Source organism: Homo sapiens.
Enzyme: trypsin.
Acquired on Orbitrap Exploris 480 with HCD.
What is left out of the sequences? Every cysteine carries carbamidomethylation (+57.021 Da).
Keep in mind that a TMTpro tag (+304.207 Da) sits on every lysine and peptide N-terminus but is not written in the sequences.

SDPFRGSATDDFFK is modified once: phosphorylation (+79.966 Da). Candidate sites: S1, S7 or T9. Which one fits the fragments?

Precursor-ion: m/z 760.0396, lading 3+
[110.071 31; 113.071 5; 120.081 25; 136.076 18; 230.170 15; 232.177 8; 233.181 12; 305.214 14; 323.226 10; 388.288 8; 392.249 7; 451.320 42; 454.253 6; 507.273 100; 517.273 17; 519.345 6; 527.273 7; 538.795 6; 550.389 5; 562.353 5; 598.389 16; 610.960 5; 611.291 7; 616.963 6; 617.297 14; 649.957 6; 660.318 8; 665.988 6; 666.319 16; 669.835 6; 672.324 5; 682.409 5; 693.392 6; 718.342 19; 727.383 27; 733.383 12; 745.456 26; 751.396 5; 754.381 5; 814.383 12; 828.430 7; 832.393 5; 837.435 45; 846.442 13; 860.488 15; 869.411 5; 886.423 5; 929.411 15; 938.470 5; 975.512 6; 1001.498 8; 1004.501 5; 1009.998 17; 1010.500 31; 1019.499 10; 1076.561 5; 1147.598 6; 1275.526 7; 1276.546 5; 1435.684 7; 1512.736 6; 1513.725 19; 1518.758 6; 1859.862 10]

The modification is assigned to S7: SDPFRGS[Phospho]ATDDFFK. The fragment evidence, y6 at 1076.561 and y7 at 1147.598, agrees with S7 but not with T9. On the basis of b1 at 392.249, b5(2+) at 454.253 and b2 at 507.273, the site that fits is S7, not S1.

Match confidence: 99%
Peak identities: 120.081 immonium F, 305.214 whole tag, 392.249 b1, 451.320 y1, 454.253 b5(2+), 507.273 b2, 517.273 b7-H3PO4(2+), 598.389 y2, 718.342 b11-H3PO4(2+), 727.383 prec-H3PO4(3+), 733.383 b4-H2O, 745.456 y3, 751.396 b4, 837.435 y12-H3PO4(2+), 860.488 y4, 886.423 y12(2+), 975.512 y5, 1076.561 y6, 1147.598 y7, 1435.684 b11-H3PO4